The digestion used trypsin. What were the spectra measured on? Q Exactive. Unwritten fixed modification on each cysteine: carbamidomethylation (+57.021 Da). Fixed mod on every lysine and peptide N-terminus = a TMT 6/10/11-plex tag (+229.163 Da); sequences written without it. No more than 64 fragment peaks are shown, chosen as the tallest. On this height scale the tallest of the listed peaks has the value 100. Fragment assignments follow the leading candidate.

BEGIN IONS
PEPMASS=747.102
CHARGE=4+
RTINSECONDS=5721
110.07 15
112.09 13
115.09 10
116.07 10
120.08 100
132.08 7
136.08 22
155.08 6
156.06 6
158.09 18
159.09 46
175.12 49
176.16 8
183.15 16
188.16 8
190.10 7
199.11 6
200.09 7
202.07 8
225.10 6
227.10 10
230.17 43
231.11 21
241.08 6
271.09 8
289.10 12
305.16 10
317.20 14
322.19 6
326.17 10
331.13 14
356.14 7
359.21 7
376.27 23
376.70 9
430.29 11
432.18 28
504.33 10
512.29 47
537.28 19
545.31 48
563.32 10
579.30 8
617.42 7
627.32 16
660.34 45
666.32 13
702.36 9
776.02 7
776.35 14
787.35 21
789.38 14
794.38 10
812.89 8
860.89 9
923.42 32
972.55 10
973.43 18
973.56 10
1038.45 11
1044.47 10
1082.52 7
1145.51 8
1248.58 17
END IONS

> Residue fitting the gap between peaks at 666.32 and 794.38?
The separation is 128.06, consistent with glutamine (Q) at residue mass 128.06.

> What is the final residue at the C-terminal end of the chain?
That is arginine (R).

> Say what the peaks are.
- 175.12: y1
- 322.19: y2
- 537.28: y4
- 666.32: y5
- 794.38: y6
- 923.42: y7
- 1038.45: y8
- 1248.58: y10
- 812.89: y13++
- 776.02: y18+++
- 317.20: b1
- 430.29: b2
- 545.31: b3
- 660.34: b4
- 789.38: b5
- 158.09: y1-NH3
- 305.16: y2-NH3
- 860.89: b12-NH3++
- 326.17: int. PLD
- 112.09: imm(R-NH3)
- 120.08: imm(F)
- 136.08: imm(Y)
- 159.09: imm(W)
- 230.17: whole tag
- 776.35: y18+++ iso1

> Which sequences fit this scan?
SLDN[+0.9840]EWDRDYGRPLDEQESQFR
Chance of being right: 99%

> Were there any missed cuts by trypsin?
1, namely after R8.

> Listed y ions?
y1, y2, y4, y5, y6, y7, y8, y10, y13 and y18.

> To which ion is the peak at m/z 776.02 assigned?
That peak, m/z 776.02, is y18+++: the last 18 residues (EWDRDYGRPLDEQESQFR), charge 3+.